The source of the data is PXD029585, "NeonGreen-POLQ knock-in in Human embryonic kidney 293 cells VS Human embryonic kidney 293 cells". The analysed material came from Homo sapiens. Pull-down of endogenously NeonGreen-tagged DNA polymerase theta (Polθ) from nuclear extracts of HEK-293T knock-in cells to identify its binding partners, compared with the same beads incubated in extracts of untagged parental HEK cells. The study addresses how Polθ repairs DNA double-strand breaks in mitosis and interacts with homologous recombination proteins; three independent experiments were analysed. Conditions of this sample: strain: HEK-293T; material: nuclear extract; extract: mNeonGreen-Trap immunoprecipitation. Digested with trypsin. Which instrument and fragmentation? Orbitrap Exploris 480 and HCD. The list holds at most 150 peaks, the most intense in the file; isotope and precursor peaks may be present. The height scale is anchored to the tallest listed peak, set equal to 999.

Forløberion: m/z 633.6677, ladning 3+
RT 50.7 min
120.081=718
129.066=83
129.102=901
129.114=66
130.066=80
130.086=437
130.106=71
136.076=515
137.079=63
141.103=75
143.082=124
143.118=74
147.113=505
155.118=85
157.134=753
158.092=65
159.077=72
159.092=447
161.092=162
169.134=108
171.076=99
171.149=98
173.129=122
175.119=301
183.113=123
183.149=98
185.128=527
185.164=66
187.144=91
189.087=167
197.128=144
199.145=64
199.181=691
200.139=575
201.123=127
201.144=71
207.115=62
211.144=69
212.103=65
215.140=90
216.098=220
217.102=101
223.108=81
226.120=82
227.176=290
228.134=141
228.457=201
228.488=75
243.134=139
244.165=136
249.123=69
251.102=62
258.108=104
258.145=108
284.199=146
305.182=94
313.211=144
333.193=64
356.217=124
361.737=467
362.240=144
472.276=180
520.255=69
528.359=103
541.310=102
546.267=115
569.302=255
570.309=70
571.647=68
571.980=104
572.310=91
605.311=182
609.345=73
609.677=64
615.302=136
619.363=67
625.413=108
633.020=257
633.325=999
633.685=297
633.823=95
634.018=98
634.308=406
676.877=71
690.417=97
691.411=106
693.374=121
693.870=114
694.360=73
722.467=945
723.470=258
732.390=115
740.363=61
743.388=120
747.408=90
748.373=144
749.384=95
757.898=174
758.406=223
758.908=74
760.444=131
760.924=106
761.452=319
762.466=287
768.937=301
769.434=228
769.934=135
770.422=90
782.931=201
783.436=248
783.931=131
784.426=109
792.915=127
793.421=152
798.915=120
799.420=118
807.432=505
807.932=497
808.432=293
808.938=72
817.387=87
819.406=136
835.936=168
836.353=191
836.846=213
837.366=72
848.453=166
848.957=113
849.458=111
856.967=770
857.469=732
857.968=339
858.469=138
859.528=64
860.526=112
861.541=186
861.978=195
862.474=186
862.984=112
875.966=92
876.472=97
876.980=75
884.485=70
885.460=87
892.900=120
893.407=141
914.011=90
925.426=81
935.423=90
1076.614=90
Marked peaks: 175.119 -> y1 +R, 528.359 -> y4 +PKK, 625.413 -> y5 +P, 313.211 -> y5++, 722.467 -> y6 +P, 361.737 -> y6++, 227.176 -> b2 +LL, 356.217 -> b3 +E, 158.092 -> y1-NH3, 199.181 -> a2, 120.081 -> immonium F, 129.114 -> immonium R, 362.240 -> y6++ isotope, 723.470 -> y6 isotope
Top hit: LLELFEDDSDPPPKKR
Probability: 90%
PTMs: none; Chemical formula: C85H135N21O28; Precursor mass error: +1.4 ppm; Explained intensity: 16%; Residues the ladder does not order: L4-D10, P13-K15